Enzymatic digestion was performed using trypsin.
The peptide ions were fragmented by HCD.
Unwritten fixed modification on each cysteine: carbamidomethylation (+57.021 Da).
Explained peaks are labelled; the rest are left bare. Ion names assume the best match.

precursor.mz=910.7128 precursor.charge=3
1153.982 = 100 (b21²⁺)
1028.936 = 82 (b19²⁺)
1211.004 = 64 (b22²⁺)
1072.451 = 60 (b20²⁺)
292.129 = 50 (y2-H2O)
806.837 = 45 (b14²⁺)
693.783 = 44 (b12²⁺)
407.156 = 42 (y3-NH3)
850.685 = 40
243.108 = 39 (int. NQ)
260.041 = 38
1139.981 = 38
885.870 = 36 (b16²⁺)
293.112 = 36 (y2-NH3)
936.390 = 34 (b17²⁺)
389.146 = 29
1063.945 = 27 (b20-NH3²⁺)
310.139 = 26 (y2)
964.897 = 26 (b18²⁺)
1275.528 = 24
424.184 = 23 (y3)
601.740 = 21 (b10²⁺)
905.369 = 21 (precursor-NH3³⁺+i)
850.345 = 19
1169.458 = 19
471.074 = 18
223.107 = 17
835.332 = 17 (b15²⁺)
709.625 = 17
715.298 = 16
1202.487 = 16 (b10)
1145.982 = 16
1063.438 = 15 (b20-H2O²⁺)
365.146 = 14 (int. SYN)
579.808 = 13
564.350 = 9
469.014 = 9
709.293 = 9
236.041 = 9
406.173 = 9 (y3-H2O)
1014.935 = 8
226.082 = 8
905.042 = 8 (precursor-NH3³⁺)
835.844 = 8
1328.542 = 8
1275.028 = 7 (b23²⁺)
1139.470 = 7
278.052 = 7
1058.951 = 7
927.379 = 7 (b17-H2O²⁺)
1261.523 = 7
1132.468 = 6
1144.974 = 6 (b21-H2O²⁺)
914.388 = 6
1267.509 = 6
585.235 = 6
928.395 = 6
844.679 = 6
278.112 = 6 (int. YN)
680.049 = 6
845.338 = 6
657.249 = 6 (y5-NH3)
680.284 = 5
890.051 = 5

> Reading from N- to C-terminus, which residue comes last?
Tyrosine, Y.

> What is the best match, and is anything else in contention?
CDNCRRPGGEPSPEGTTGQSYNQY (prob. 0.99)

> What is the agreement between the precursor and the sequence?
Since the calculated m/z is 910.7138, the error works out to -1.1 ppm.

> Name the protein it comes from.
Fibronectin (FN1, P02751), residues 2421 to 2444.

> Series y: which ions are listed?
y2 and y3.